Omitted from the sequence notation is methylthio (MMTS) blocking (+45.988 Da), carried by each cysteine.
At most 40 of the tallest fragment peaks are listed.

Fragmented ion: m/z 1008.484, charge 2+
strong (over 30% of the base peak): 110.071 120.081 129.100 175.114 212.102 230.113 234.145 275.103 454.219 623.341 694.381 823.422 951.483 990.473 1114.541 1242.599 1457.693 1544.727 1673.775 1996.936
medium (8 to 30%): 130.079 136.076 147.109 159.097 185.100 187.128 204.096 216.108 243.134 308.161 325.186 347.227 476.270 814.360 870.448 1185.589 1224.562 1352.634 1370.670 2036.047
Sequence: QTIESSQGAYQEAFEISK
Conf.: near certain, 99%
Next best: none
Modifications: none
Molecular formula: C87H134N22O33
Monoisotopic mass: 2014.9484 Da
Bonds covered: 15 of 17
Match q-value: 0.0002
Order not fixed by the main ion series: Q1-T2, S17-K18
Ions assigned: 1242.599 (y11), 1544.727 (y14), 1114.541 (y9), 1457.693 (y13), 212.102 (b2-H2O), 1673.775 (y15), 230.113 (b2), 694.381 (y6), 234.145 (y2), 823.422 (y7), 951.483 (y8), 623.341 (y5), 120.081 (F immonium), 325.186 (b3-H2O), 1370.670 (y12), 476.270 (y4), 814.360 (b8-NH3), 136.076 (Y immonium), 347.227 (y3), 1352.634 (y12-H2O), 1185.589 (y10), 243.134 (internal-IE)

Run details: The sample was prepared from Acipenser baerii. Conditions of this sample: material: seminal plasma; treatment: LH-RH injection. Proteolysis: trypsin. Acquired on Orbitrap Exploris 480.